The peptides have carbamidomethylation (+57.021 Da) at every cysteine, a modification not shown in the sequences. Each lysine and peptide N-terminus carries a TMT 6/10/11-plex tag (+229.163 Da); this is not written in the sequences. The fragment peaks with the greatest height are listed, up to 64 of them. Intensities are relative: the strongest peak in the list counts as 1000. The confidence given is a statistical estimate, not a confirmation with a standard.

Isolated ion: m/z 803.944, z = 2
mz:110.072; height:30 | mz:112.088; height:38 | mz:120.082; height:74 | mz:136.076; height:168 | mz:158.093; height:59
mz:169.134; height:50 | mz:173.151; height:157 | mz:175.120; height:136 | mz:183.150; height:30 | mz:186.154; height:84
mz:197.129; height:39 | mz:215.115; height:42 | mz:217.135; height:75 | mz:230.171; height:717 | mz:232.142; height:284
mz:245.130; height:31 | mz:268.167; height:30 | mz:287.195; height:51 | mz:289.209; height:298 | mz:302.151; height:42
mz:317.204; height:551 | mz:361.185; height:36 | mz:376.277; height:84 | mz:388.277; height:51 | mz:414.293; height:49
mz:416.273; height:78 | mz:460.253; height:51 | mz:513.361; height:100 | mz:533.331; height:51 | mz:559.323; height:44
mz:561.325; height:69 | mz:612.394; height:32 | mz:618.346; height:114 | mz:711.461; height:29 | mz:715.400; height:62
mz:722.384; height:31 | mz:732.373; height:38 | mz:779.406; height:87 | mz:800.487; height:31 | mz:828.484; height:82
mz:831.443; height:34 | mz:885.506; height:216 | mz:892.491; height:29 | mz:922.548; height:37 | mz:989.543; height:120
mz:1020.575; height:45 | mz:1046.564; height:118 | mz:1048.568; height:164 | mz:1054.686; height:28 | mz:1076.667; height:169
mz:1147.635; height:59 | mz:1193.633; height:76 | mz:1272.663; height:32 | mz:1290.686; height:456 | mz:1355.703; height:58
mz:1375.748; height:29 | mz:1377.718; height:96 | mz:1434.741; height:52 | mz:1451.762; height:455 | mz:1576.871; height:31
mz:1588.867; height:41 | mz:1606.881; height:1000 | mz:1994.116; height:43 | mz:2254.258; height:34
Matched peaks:
| m/z | ion |
|---|---|
| 175.120 | y1 |
| 232.142 | y2 |
| 361.185 | y3 |
| 460.253 | y4 |
| 559.323 | y5 |
| 722.384 | y6 |
| 779.406 | y7 |
| 892.491 | y8 |
| 989.543 | y9 |
| 1046.564 | y10 |
| 1193.633 | y11 |
| 1290.686 | y12 |
| 317.204 | b1 |
| 561.325 | b3 |
| 618.346 | b4 |
| 715.400 | b5 |
| 828.484 | b6 |
| 885.506 | b7 |
| 1048.568 | b8 |
| 1147.635 | b9 |
| 1375.748 | b11 |
| 158.093 | y1-NH3 |
| 215.115 | y2-NH3 |
| 289.209 | a1 |
| 533.331 | a3 |
| 800.487 | a6 |
| 1020.575 | a8 |
| 1606.881 | precursor |
| 217.135 | int. PF-CO |
| 245.130 | int. PF |
| 268.167 | int. GPL |
| 302.151 | int. PFG |
| 112.088 | immonium R-NH3 |
| 120.082 | immonium F |
| 136.076 | immonium Y |
| 230.171 | intact tag |
Top candidate: SPFGPLGYVVEGR - 99%
Chemical formula: C72[13C]4H116N17[15N]O20
Calculated mass: 1605.8718 Da
Matched intensity: 73%
Cleavages seen: 12 of 12
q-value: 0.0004
Protein: Asparaginase (ansA, Q0KAG0)
Protein positions: 222-234
Observed mass: 1605.873 Da

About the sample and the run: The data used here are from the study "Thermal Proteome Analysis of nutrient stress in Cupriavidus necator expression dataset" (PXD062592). The sample analysed here came from Cupriavidus necator H16. Recorded for this sample: strain: H16; material: cells. enzyme=trypsin. Data acquired on Q Exactive. Charge deconvolution was applied to those fragments whose charge was readable.